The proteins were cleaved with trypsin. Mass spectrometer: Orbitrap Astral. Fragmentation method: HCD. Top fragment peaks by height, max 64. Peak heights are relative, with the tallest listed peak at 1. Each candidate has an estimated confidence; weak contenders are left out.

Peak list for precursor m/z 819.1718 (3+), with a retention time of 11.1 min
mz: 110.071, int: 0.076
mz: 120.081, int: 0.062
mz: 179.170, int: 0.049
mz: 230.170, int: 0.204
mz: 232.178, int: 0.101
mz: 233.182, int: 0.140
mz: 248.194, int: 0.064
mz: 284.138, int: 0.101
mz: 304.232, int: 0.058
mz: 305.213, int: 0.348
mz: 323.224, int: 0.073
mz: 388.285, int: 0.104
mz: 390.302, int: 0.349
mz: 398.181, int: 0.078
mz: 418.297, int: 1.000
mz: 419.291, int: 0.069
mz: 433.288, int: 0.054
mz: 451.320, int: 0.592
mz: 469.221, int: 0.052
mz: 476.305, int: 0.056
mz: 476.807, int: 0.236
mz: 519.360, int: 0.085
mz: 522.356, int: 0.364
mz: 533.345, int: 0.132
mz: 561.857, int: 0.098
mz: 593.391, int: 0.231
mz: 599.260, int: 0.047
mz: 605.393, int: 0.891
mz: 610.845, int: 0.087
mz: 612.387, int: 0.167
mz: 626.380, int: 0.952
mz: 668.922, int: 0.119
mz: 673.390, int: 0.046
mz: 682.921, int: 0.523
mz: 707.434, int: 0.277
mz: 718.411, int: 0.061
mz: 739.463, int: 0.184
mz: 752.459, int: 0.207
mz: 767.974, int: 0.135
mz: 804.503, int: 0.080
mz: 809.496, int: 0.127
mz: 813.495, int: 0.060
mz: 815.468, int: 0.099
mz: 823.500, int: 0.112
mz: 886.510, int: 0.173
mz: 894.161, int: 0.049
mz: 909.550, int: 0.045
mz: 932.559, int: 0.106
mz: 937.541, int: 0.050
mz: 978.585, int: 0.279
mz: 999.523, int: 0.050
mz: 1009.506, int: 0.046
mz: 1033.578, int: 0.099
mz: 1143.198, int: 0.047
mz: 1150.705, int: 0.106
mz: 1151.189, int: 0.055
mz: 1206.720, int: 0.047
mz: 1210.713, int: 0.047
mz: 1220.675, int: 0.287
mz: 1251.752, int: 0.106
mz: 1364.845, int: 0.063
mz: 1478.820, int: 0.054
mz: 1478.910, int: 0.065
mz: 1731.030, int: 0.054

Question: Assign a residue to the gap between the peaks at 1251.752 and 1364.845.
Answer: Measured gap 113.093 versus residue mass 113.084: a match to leucine or isoleucine (L/I).

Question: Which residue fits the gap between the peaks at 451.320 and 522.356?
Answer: Between the peaks lies a gap of 71.036, matching alanine (A), for which the residue mass is 71.037.

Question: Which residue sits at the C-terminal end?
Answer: K (lysine).

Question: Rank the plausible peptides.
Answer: (+304.21)-K(+304.21)QSLGELIGTLNAAK(+304.21) (secure, 99%)

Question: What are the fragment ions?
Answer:
mz,ion
451.32,y1
522.36,y2
593.39,y3
707.43,y4
978.59,y7
752.46,y12++
433.29,b2++
476.81,b3++
533.35,b4++
561.86,b5++
1251.75,b6
626.38,b6++
1364.85,b7
682.92,b7++
739.46,b8++
767.97,b9++
809.50,b10-H2O++
813.50,precursor-NH3+++
305.21,tag ion

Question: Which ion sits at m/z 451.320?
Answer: m/z 451.320 corresponds to y1, i.e. the last residue (K), charge 1+.

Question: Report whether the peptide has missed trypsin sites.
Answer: The chain stayed uncut after K1, which makes 1.